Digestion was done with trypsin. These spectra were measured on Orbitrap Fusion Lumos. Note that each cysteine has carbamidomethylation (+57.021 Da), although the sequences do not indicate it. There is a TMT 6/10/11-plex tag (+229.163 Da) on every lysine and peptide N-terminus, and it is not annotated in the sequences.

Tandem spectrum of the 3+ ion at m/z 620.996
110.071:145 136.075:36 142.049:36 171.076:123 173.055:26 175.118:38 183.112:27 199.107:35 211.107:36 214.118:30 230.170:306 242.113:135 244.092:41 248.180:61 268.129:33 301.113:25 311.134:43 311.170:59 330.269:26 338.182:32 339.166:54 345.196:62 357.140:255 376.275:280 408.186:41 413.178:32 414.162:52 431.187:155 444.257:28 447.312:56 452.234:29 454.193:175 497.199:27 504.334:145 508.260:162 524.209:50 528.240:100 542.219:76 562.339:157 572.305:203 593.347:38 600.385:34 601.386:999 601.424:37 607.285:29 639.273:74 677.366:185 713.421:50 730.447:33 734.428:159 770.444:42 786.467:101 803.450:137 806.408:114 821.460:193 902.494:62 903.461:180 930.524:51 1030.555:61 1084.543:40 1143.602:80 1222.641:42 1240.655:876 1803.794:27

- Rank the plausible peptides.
  DYILSHPEDGEK
P(correct): 0.99

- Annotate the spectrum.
  - imm H, 110.07
- imm Y, 136.08
- cleaved tag, 230.17
- LSH internal, 338.18
- b_1, 345.20
- y_1, 376.28
- y_6++, 452.23
- b_2, 508.26
- y_3, 562.34
- a_3, 593.35
- y_4, 677.37
- b_4, 734.43
- b_5-H2O, 803.45
- y_5, 806.41
- b_5, 821.46
- y_6, 903.46

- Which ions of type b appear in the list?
  b1, b2, b4 and b5.

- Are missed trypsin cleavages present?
  No missed sites.

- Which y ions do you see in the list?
  y1, y3, y4, y5 and y6.

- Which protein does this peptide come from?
  Dedicator of cytokinesis protein 4 (Dock4, P59764), residues 1537 to 1548.